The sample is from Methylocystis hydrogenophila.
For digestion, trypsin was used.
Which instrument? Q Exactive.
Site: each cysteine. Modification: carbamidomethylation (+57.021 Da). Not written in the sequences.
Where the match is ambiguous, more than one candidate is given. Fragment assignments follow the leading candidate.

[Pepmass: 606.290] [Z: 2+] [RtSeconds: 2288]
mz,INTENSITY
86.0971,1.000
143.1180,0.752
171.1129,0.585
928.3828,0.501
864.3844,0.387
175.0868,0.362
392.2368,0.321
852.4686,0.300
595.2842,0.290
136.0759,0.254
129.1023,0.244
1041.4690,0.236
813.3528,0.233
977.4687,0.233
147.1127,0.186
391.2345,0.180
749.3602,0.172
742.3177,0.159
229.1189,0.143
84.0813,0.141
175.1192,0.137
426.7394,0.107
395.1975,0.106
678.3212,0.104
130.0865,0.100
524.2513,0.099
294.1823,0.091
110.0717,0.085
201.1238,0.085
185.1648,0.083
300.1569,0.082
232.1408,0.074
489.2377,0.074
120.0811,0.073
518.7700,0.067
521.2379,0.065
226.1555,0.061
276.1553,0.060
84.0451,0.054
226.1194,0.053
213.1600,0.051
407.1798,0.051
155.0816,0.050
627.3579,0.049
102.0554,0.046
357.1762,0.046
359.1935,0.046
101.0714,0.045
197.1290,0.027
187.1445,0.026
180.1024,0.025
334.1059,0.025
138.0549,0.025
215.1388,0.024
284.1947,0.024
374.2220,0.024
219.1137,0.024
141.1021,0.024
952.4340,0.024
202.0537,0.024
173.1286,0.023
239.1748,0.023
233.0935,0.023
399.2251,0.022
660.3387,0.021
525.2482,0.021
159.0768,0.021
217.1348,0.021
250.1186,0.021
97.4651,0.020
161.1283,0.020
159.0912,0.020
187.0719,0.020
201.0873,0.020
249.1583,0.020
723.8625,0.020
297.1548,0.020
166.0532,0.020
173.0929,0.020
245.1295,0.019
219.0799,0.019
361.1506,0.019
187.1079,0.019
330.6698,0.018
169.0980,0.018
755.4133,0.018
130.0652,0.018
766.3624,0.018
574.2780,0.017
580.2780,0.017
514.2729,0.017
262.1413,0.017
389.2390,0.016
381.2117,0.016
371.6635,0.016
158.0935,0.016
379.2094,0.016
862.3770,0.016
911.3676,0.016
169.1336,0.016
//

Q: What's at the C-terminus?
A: Arginine, i.e. R.

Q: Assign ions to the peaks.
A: E-H2O immonium at 84.05, L/I immonium at 86.10, E immonium at 102.06, Y immonium at 136.08, a2 at 143.12, y1-NH3 at 158.09, int(DA-CO) at 159.08, b2 at 171.11, int(AE-CO) at 173.09, y1 at 175.12, int(VI-CO) at 185.16, int(DA) at 187.07, int(AE) at 201.09, int(ID-CO) at 201.12, int(VI) at 213.16, int(AM[+15.9949]) at 219.08, int(ID) at 229.12, y2 at 232.14, b3 at 284.19, int(IDA) at 300.16, int(DAM[+15.9949]) at 334.11, y6²⁺ at 371.66, b4-H2O at 381.21, b4 at 399.23, y7²⁺ at 407.18, y9-CH4SO²⁺ at 489.24, y9²⁺ at 521.24, y4 at 524.25, y5 at 595.28, y6-CH4SO at 678.32, y6 at 742.32, y7-CH4SO at 749.36, y7 at 813.35, y8-CH4SO at 864.38, y8 at 928.38, y9-CH4SO at 977.47, y9 at 1041.47

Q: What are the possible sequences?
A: AVIDAM[+15.9949]AEYGR (almost certain)

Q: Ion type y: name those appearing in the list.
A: y1, y2, y4, y5, y6, y7, y8 and y9.

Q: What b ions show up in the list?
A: b2, b3 and b4.

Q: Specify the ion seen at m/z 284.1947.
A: The peak at m/z 284.1947 belongs to b3, i.e. the first 3 residues (AVI), charge 1+.

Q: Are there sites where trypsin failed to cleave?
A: Missed sites: 0.